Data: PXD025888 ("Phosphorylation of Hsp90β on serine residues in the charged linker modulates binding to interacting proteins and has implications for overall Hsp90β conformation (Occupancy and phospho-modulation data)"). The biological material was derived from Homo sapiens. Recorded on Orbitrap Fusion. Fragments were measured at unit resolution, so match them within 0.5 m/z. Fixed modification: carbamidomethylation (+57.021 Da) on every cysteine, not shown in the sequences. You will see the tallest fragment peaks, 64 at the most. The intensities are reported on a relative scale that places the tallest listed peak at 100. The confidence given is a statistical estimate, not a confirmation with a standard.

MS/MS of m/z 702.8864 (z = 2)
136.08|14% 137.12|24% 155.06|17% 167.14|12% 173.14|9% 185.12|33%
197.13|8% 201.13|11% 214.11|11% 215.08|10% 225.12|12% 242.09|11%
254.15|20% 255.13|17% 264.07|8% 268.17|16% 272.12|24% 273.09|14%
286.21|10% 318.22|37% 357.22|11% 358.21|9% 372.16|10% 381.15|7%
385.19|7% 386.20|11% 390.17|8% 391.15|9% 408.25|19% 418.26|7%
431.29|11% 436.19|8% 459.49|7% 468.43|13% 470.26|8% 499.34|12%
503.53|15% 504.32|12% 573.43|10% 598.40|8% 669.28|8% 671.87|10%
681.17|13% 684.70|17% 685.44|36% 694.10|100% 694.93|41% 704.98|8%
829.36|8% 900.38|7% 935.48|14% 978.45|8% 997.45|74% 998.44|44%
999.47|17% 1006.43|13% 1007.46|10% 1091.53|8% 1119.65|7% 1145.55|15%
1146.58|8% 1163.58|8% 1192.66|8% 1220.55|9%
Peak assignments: y1 at 185.12 | y2 at 286.21 | y4 at 470.26 | y5 at 598.40 | y6 at 669.28 | y7 at 829.36 | y8 at 900.38 | y9 at 997.45 | y9^2+ at 499.34 | y10 at 1163.58 | b2 at 242.09 | b3 at 408.25 | b8 at 935.48 | b8^2+ at 468.43 | b9 at 1006.43 | b10 at 1119.65 | b11 at 1220.55 | y1-H2O at 167.14 | y2-H2O at 268.17 | y3-H2O at 381.15 | b2-NH3 at 225.12 | b3-H2O at 390.17 | b3-NH3 at 391.15 | a2 at 214.11 | a10 at 1091.53 | a11 at 1192.66 | p-H2O^2+ at 694.10 | y9 13C at 998.44 | b9 13C at 1007.46
Possible identities:
1. QLR[Label:13C(6)15N(4)]PACAQALTR[Label:13C(6)15N(4)] (prob. 0.99)
Mods: a heavy SILAC label on R3 and a heavy SILAC label on R12 | Molecular formula: C45[13C]12H101N13[15N]8O17S | Precursor mass error: +0.9 ppm | Explained intensity: 50% | Bonds covered: 10 of 11 | Protein's organism: Homo sapiens | Residues the ladder does not order: Q1-L2